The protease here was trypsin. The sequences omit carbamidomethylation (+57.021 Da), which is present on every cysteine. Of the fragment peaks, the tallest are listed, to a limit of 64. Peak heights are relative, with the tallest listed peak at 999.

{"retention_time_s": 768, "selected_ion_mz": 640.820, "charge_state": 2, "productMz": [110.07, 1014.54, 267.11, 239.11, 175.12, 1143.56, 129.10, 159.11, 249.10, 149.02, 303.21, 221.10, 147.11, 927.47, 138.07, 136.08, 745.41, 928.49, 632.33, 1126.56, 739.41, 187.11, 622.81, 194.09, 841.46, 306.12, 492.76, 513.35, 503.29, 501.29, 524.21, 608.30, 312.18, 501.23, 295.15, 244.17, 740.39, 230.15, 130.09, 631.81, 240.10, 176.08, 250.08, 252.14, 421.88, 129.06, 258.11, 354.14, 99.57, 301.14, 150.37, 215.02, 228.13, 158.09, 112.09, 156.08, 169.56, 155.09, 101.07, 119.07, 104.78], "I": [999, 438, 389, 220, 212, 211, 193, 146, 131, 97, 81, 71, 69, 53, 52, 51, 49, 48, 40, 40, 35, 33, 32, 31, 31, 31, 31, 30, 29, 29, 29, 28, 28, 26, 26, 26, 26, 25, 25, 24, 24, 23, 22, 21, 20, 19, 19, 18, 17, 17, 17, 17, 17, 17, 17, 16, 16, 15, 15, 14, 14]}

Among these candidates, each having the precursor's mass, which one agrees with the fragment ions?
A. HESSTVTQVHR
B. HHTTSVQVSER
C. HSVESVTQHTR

Option A. How many b and y ions match? 7 for A, 2 for B and 2 for C.

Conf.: secure
Interpreted peaks:
101.07  imm Q
110.07  imm H
112.09  imm R-NH3
158.09  y1-NH3
175.12  y1
239.11  a2
249.10  b2-H2O
267.11  b2
295.15  y2-NH3
312.18  y2
354.14  b3
524.21  b5-H2O
631.81  parent-H2O²⁺
739.41  y6
1014.54  y9
1126.56  y10-NH3
1143.56  y10